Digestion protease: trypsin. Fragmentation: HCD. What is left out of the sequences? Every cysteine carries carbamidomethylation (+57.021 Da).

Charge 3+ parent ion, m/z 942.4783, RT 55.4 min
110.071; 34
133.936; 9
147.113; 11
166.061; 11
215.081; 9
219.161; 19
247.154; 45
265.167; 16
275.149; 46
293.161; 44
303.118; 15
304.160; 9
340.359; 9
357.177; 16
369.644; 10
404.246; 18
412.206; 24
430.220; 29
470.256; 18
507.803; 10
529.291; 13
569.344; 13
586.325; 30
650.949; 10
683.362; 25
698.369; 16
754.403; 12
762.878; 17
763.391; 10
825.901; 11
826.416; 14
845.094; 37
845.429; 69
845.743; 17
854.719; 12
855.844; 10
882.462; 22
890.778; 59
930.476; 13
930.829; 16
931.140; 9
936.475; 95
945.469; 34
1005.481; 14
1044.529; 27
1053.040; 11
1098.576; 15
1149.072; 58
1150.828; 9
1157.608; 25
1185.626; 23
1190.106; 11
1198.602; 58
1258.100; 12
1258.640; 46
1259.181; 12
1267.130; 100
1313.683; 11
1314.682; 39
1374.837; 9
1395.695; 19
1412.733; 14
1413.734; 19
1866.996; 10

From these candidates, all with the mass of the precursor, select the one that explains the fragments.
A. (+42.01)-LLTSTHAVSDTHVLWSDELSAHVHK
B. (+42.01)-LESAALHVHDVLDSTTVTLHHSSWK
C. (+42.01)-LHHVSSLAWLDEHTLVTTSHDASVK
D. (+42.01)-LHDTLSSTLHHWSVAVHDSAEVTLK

Candidate C. The number of matched b and y ions is 1 for A, 1 for B, 16 for C and 4 for D.

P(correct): 99%
Fragment annotation:
- y23++, 1267.130
- parent-H2O+++, 936.475
- y23+++ isotope, 845.429
- y24+++, 890.778
- y22++, 1198.602
- y21++, 1149.072
- b2-H2O, 275.149
- y12, 1258.640
- b2, 293.161
- y23+++, 845.094
- y9, 945.469
- imm H, 110.071
- b3, 430.220
- y10, 1044.529
- y11, 1157.608
- b3-H2O, 412.206
- b15-H2O++, 882.462
- y13, 1395.695
- y4, 404.246
- y14++, 762.878
- a2, 265.167
- y13++, 698.369
- y18++, 1005.481
- y8-H2O, 826.416
- b4, 529.291
- b14-H2O++, 825.901
- y19-H2O++, 1053.040
- y1, 147.113
- y22-NH3++, 1190.106